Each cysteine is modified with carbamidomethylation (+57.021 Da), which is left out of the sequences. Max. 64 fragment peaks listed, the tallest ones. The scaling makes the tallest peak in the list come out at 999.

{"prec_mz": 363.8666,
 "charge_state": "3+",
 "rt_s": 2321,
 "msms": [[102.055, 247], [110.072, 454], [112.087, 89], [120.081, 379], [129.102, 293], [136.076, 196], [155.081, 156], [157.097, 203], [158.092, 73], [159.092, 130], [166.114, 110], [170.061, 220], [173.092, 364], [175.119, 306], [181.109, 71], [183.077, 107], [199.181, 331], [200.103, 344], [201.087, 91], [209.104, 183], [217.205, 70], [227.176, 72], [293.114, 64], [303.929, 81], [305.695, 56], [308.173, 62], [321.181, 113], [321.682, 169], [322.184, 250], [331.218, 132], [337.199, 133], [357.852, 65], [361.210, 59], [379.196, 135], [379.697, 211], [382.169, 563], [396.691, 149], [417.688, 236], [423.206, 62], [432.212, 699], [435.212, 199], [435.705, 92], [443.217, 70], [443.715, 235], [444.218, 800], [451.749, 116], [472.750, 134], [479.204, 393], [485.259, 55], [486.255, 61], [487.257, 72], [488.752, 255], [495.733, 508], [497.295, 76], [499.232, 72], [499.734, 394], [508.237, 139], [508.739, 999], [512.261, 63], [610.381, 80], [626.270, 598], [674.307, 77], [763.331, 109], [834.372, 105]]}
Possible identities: {"LLATGGMDRR": "98%"}
Mods: none | Formula: C44H80N16O14S | Mass error: +1.7 ppm | Explained intensity: 18% | Bond coverage: 5 of 9 | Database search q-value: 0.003 | Species: Mus musculus | Neutral mass: 1088.578 Da | Residues whose order the peaks leave open: T4-D8
Explained peaks: 112.087 [R-17 immonium]; 158.092 [y1-17]; 166.114 [y2^2+]; 175.119 [y1]; 199.181 [a2]; 227.176 [b2]; 331.218 [y2]; 396.691 [y7^2+]; 423.206 [y8-18^2+]; 432.212 [y8^2+]; 488.752 [y9^2+]; 674.307 [y6-17]
Looks chimeric with: VGVAHFGSCR [z=3] - 157.097 [b2]; 479.204 [y4]; 626.270 [y5]; 763.331 [y6]; 834.372 [y7]

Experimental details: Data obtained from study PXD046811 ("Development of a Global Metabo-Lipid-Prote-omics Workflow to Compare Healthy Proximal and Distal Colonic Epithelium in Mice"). The sample derives from Mus musculus. Sample details: genotype: wild type; health: healthy. Proteins were cut into peptides with trypsin. For these measurements the instrument was Q Exactive HF-X and fragmentation was done by HCD.